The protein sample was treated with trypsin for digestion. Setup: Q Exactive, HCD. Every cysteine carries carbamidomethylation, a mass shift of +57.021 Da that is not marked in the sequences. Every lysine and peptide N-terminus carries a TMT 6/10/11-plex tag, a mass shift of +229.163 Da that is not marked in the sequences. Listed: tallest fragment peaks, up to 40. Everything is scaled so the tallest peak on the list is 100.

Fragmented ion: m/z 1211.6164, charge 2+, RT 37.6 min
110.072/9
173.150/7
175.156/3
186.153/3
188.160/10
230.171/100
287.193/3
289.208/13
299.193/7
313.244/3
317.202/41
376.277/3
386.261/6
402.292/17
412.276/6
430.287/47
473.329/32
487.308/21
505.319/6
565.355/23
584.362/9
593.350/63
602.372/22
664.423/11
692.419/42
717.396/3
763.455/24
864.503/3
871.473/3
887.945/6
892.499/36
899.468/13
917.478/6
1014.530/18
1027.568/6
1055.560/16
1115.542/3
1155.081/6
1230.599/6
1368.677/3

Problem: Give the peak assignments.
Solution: y2 (473.329), y3 (602.372), y4 (717.396), y6 (917.478), y7 (1014.530), y9 (1230.599), b1 (317.202), b2 (430.287), b3 (593.350), b4 (692.419), b5 (763.455), b6 (892.499), b7 (1055.560), y3-18 (584.362), y6-18 (899.468), b2-18 (412.276), a1 (289.208), a2 (402.292), a3 (565.355), a4 (664.423), a6 (864.503), a7 (1027.568), EK internal (487.308), H immonium (110.072), intact tag (230.171)

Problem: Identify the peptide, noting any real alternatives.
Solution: SLYVAEYHSEPAEDEKP
Confidence: near certain, 99%
Other possibilities: -